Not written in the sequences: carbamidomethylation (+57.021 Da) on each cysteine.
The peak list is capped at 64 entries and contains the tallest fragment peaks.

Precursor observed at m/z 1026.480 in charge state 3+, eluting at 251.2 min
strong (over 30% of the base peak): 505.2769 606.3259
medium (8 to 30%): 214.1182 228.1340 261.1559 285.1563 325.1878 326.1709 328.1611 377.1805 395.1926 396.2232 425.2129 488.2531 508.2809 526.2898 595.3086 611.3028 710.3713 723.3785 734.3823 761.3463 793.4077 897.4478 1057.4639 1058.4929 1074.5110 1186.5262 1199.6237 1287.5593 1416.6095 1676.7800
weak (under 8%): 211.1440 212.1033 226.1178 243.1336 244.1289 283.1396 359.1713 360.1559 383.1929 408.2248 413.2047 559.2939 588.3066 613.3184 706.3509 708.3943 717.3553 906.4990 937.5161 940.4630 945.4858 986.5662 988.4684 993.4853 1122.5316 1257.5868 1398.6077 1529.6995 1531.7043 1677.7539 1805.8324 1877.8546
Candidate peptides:
- (+43.01)-GLNPLNAYSDLAEFLETECYQTPFNK (confidence 0.99)
Mods: carbamylation on the N-terminus
Formula: C137H201N33O46S
Explained intensity: 67%
Protein match: Interferon-induced protein with tetratricopeptide repeats 3 (IFIT3, O14879)
Protein positions: 325-350
Protein's organism: Homo sapiens
Precursor neutral mass: 3076.418 Da
Peak labels: 505.2769 is y4; 606.3259 is y5; 261.1559 is y2; 723.3785 is b7; 214.1182 is b2; 328.1611 is b3; 1057.4639 is y8; 325.1878 is internal LNP; 228.1340 is internal LN; 1287.5593 is y10; 1416.6095 is y11; 425.2129 is b4; 897.4478 is y7; 1186.5262 is y9; 734.3823 is y6; 396.2232 is internal PLNA; 1676.7800 is y13; 488.2531 is y4-NH3; 1398.6077 is y11-H2O; 1529.6995 is y12; 408.2248 is y3; 244.1289 is y2-NH3; 211.1440 is internal PL; 212.1033 is internal NP; 359.1713 is internal PFN; 717.3553 is y6-NH3; 588.3066 is y5-H2O; 243.1336 is internal LE; 1531.7043 is b14-NH3; 706.3509 is b7-NH3

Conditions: The sample is from Homo sapiens. The sample: material: high-grade serous ovarian tumour tissue; clinical group: high-grade serous ovarian cancer. Digestion: trypsin. Spectra were acquired by HCD fragmentation.